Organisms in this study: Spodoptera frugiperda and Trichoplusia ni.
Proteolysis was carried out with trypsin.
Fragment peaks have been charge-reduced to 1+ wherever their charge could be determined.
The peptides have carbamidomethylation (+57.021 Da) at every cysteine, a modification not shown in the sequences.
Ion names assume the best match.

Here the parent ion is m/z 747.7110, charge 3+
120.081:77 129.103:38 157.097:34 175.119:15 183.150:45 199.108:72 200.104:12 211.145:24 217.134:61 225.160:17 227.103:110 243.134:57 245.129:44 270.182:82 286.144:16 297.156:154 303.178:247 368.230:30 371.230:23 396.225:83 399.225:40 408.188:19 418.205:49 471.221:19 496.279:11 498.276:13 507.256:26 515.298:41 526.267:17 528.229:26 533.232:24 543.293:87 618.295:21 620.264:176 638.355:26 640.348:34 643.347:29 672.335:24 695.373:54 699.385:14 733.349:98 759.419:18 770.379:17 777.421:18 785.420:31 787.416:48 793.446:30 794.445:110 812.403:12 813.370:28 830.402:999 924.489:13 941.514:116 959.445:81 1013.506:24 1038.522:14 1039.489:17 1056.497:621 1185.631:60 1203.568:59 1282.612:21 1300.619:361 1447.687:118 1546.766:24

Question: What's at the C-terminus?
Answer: That is arginine (R).

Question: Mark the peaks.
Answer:
830.402	y7
1056.497	y9
1300.619	y11
303.178	y2
620.264	y5
297.156	int(PAQ)
1447.687	y12
941.514	b9
794.445	b8
227.103	int(EP)
733.349	y6
543.293	int(PAQVF)
396.225	int(PAQV)
270.182	b3
959.445	y8
120.081	immonium F
199.108	int(EP-CO)
217.134	int(FP-CO)
1185.631	b11
1203.568	y10
243.134	int(LE)
695.373	b7
418.205	y3
183.150	int(PL-CO)
245.129	int(FP)
399.225	b4
129.103	a2
640.348	int(PAQVFP)
157.097	b2
813.370	y7-NH3
528.229	int(PLSDD)
1546.766	y13
533.232	y4
211.145	int(PL)
371.230	a4
1282.612	y11-H2O
471.221	y8-H2O^2+
777.421	b8-NH3
175.119	y1
924.489	b9-NH3
200.104	int(AQ)
496.279	b5

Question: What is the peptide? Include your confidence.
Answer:
#1 GVLEPAQVFPFPEPLSDDQR	confident